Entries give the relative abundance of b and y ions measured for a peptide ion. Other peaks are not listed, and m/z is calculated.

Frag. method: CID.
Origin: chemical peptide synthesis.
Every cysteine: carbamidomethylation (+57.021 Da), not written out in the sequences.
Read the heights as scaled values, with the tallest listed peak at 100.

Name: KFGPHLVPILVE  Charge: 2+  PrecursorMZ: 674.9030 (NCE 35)
247.13 7 y2
360.21 3 y3
438.76 1 b8++
495.30 11 b9++
551.84 100 b10++
567.30 2 b5
570.35 39 y5
601.38 49 b11++
610.86 1 y11++
680.39 12 b6
779.46 58 b7
782.50 2 y7
989.59 20 b9
1073.64 5 y10
1102.68 37 b10
1201.75 3 b11
1220.70 2 y11

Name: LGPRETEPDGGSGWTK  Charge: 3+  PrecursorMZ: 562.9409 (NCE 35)
212.64 3 b4++
392.20 12 b7++
440.73 6 b8++
452.71 100 y9++
491.26 2 y4
498.24 7 b9++
526.75 3 b10++
553.31 5 b5
555.26 1 b11++
578.29 2 y5
635.31 4 y6
654.36 2 b6
692.34 14 y7
720.33 1 b14++
758.85 6 y14++
770.85 2 b15++
783.40 55 b7
787.37 4 y15++
807.36 8 y8
904.42 15 y9

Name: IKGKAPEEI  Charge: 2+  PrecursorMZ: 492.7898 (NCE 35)
242.19 15 b2
261.14 2 y2
362.72 2 b7++
372.20 1 y7++
427.30 54 b4
436.25 54 y8++
487.24 3 y4
498.34 2 b5
558.28 7 y5
595.39 1 b6
686.37 2 y6
724.44 8 b7
743.39 100 y7
853.48 8 b8
871.49 3 y8

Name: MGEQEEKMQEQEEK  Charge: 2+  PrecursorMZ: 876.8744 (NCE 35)
276.16 11 y2
318.11 9 b3
405.20 9 y3
416.68 1 b7++
446.17 12 b4
482.20 4 b8++
525.25 2 y8++
533.26 26 y4
546.23 2 b9++
575.21 14 b5
610.75 5 b10++
654.29 1 y10++
662.30 40 y5
674.78 7 b11++
704.26 24 b6
718.32 32 y11++
739.30 11 b12++
782.84 18 y12++
790.36 44 y6
803.82 12 b13++
811.35 33 y13++
832.35 33 b7
921.40 100 y7
963.39 34 b8
1049.49 73 y8
1091.45 40 b9
1178.54 66 y9
1220.49 47 b10
1307.58 28 y10
1348.55 25 b11
1435.64 4 y11
1477.59 31 b12
1606.64 15 b13

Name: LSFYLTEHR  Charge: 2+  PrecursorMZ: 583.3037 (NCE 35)
175.12 5 y1
201.12 2 b2
312.18 7 y2
328.18 1 y5++
348.19 2 b3
409.71 5 y6++
441.22 7 y3
483.25 43 y7++
496.25 2 b8++
511.26 7 b4
526.76 100 y8++
542.27 28 y4
624.34 4 b5
655.35 29 y5
818.42 34 y6
854.43 2 b7
965.48 9 y7
991.49 5 b8
1052.52 7 y8

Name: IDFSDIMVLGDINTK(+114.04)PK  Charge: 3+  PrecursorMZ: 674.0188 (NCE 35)
229.12 18 b2
244.17 1 y2
351.20 4 y5++
376.19 5 b3
407.74 3 y6++
463.22 3 b4
465.26 4 y7++
486.30 15 y3
493.77 6 y8++
550.31 20 y9++
578.25 7 b5
587.35 16 y4
599.84 9 y10++
665.36 22 y11++
691.33 9 b6
701.39 46 y5
721.91 7 y12++
779.42 13 y13++
814.48 14 y6
822.37 25 b7
888.95 13 b15++
896.47 100 y15++
921.44 24 b8
929.51 6 y7
937.47 2 b16++
953.98 23 y16++
986.53 15 y8
1034.52 6 b9
1091.54 4 b10
1099.61 4 y9
1206.57 11 b11
1319.66 1 b12

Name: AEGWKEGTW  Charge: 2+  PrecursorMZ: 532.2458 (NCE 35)
201.09 31 b2
205.10 16 y1
258.11 8 b3
306.14 3 y2
363.17 2 y3
379.68 5 b7++
403.70 3 y6++
430.20 5 b8++
432.21 17 y7++
444.19 16 b4
492.21 9 y4
496.73 11 y8++
572.28 4 b5
620.30 33 y5
701.33 5 b6
758.35 4 b7
806.38 12 y6
859.39 24 b8
863.40 100 y7

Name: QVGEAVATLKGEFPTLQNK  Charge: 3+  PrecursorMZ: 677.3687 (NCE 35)
228.13 3 b2
261.16 4 y2
350.70 9 y6++
389.21 4 y3
414.20 2 b4
424.24 8 y7++
485.24 3 b5
488.76 4 y8++
499.29 2 b10++
502.30 9 y4
517.27 3 y9++
527.80 3 b11++
581.32 14 y10++
584.30 7 b6
592.32 4 b12++
603.35 9 y5
637.86 16 y11++
655.34 9 b7
665.85 68 b13++
688.38 15 y12++
700.40 52 y6
723.90 66 y13++
756.39 4 b8
764.90 5 b15++
773.44 42 y14++
808.95 48 y15++
821.45 3 b16++
847.47 18 y7
869.47 2 b9
873.48 6 y16++
885.48 11 b17++
901.99 100 y17++
942.50 10 b18++
951.52 7 y18++
976.51 3 y8
1033.53 27 y9
1054.59 1 b11
1161.63 3 y10

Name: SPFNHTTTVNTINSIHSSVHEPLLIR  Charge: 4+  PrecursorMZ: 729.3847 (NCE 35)
288.20 2 y2
306.22 2 y5++
326.20 2 y8+++
342.66 2 b6++
355.21 1 y9+++
384.22 3 y10+++
393.18 2 b7++
401.29 3 y3
429.91 1 y11+++
439.27 5 y7++
443.71 2 b8++
446.20 2 b4
467.61 2 y12+++
488.80 2 y8++
493.24 4 b9++
496.62 5 y13+++
514.37 3 y4
532.32 3 y9++
534.63 3 y14+++
550.26 8 b10++
572.32 8 y15+++
575.83 8 y10++
583.26 15 b5
588.96 3 b16+++
600.79 17 b11++
606.01 7 y16+++
611.42 46 y5
617.97 2 b17+++
644.36 29 y11++
646.98 5 b18+++
657.33 7 b12++
677.04 5 y18+++
680.00 7 b19+++
684.31 8 b6
700.90 14 y12++
714.35 14 b13++
740.47 10 y6
744.42 13 y13++
757.87 5 b14++
768.70 34 b21+++
778.09 4 y21+++
785.36 4 b7
801.06 2 b22+++
801.44 100 y14++
814.41 2 b15++
823.78 10 y22+++
838.75 4 b23+++
857.98 29 y15++
861.79 14 y23+++
876.45 4 b24+++
877.53 10 y7
882.94 7 b16++
886.41 10 b8
908.51 13 y16++
910.82 4 y24+++
914.14 7 b25+++
926.45 2 b17++
965.53 28 y17++
969.97 4 b18++
976.59 4 y8
985.47 11 b9
1015.06 4 y18++
1019.50 12 b19++
1063.63 2 y9
1065.59 2 y19++
1088.03 3 b20++
1099.52 3 b10
1150.66 3 y10
1152.55 2 b21++
1166.63 1 y21++
1200.56 3 b11
1287.72 1 y11
1313.65 1 b12

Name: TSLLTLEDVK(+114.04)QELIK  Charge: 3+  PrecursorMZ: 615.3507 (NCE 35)
189.09 6 b2
260.20 2 y2
302.17 7 b3
373.28 3 y3
415.26 6 b4
502.32 7 y4
516.30 3 b5
543.81 6 y8++
608.33 2 y9++
629.39 2 b6
630.38 8 y5
664.87 22 y10++
671.86 3 b11++
715.40 100 y11++
736.39 1 b12++
758.43 2 b7
771.94 58 y12++
792.93 1 b13++
828.48 96 y13++
849.47 2 b14++
872.52 26 y6
873.46 4 b8
971.59 2 y7
972.52 2 b9
1086.62 2 y8
1215.66 1 y9

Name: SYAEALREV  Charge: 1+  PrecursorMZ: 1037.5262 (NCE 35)
322.14 3 b3
403.23 5 y3
451.18 6 b4
516.31 6 y4
522.22 16 b5
587.35 100 y5
635.30 12 b6
716.39 6 y6
787.43 8 y7
791.40 81 b7
920.45 59 b8
950.49 5 y8